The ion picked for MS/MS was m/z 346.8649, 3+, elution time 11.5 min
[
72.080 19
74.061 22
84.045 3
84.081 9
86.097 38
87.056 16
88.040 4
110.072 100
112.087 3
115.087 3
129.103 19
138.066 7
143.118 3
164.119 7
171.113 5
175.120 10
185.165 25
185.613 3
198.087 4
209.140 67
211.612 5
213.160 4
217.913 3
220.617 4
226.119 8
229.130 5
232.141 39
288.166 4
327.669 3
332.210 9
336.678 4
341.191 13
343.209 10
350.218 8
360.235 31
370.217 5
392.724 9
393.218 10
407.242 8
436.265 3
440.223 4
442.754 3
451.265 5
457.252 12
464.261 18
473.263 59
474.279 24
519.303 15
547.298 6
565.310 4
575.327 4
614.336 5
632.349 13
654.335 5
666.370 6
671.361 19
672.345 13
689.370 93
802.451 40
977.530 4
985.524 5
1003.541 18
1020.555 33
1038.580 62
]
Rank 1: HVIGGTNKGR
Est. probability: 99%
Backbone bonds with an ion: 9 of 9; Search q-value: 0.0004; Species: Homo sapiens; Order not fixed by the main ion series: none
Peak annotations: 72.080: imm(V) | 74.061: imm(T) | 84.081: imm(K-17) | 86.097: imm(L/I) | 87.056: imm(N) | 110.072: imm(H) | 112.087: imm(R-17) | 143.118: int IG-28 | 171.113: int IG | 175.120: y1 | 185.165: int VI-28 | 209.140: a2 | 213.160: int VI | 229.130: y4-17^2 | 232.141: y2 | 288.166: y5^2 | 332.210: b3-18 | 336.678: y7-17^2 | 341.191: parent-17^3 | 343.209: y3-17 | 350.218: b3 | 360.235: y3 | 392.724: y8-18^2 | 393.218: y8-17^2 | 407.242: b4 | 436.265: a5 | 442.754: y9-17^2 | 451.265: y9^2 | 457.252: y4-17 | 464.261: b5 | 474.279: y4 | 547.298: b6-18 | 565.310: b6 | 575.327: y5 | 614.336: y6-18 | 632.349: y6 | 671.361: y7-18 | 672.345: y7-17 | 689.370: y7 | 802.451: y8 | 1038.580: parent

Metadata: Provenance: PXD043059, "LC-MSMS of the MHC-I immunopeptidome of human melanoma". Biological source: Homo sapiens. Recorded for this sample: extract: MHC class I immunoprecipitated peptides. Enzyme: none (no digestion step). Recorded on orbitrap.